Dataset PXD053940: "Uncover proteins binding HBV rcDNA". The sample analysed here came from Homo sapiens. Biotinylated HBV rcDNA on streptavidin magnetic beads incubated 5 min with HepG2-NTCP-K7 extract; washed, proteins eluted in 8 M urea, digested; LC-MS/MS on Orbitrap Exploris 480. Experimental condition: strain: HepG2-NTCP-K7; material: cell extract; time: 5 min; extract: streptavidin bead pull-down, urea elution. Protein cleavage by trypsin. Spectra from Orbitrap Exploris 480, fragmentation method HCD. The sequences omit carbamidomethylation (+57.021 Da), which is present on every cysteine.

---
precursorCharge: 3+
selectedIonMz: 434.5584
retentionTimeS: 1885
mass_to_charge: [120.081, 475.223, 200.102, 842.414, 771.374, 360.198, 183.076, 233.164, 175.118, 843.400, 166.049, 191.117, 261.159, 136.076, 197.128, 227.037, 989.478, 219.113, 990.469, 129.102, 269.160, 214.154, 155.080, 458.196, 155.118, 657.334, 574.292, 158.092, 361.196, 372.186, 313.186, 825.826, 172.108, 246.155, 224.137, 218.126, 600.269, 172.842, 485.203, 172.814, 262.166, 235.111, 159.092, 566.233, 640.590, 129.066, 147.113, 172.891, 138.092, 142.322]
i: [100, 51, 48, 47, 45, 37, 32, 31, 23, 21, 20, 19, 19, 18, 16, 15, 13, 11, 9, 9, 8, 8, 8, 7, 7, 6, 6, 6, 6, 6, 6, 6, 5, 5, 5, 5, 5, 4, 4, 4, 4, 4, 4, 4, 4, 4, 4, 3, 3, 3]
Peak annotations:
m/z 175.118: y1 +R
m/z 246.155: y2 +A
m/z 360.198: y3 +N
m/z 475.223: y4 +D
m/z 574.292: y5 +V
m/z 657.334: y6 +T(-h2o)
m/z 771.374: y7 +N
m/z 842.414: y8 +A
m/z 989.478: y9 +F
m/z 200.102: b2 +AQ
m/z 313.186: b3 +I
m/z 158.092: y1-NH3
m/z 458.196: y4-NH3
m/z 183.076: b2-NH3
m/z 172.108: a2
m/z 191.117: internal-FA-CO
m/z 219.113: internal-FA
m/z 233.164: internal-IF-CO
m/z 261.159: internal-IF
m/z 120.081: imm(F)
Top hit: AQIFANT(-h2o)VDNAR
Match probability: 90%
Error: +0.7 ppm
Matched intensity: 70%
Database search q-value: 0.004
From protein: Keratin, type I cytoskeletal 18 (KRT18, P05783)
Protein's organism: Homo sapiens
Neutral mass: 1300.653 Da
Order not fixed by the main ion series: A1-Q2